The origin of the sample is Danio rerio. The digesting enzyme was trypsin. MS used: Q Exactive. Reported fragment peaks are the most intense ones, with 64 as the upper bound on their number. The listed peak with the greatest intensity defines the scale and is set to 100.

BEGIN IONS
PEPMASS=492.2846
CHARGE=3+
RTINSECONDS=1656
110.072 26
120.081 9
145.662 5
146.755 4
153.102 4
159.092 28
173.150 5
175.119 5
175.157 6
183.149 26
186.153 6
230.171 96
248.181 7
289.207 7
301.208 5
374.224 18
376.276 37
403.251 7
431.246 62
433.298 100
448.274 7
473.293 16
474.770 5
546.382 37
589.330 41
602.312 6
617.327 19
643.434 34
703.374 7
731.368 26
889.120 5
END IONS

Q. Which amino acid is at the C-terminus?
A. K = lysine.

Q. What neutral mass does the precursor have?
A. 1473.832 Da, the result of (m/z minus 1.00728) times 3.

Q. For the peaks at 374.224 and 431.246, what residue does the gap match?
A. Difference 57.022, in line with glycine (G) (residue mass 57.021).

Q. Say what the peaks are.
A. [(159.092, "imm(W)"), (230.171, "tag ion"), (289.207, "a(1)"), (374.224, "b(2)"), (376.276, "y(1)"), (403.251, "a(3)"), (431.246, "b(3)"), (433.298, "y(2)"), (546.382, "y(3)"), (589.330, "a(4)"), (617.327, "b(4)"), (643.434, "y(4)"), (703.374, "a(5)"), (731.368, "b(5)")]

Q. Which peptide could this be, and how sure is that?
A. [TMT6plex]-SGGWNTPIGK[TMT6plex]
Estimated confidence: 99%

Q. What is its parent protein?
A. Serotransferrin (tfa, B8JL43), residues 130 to 139.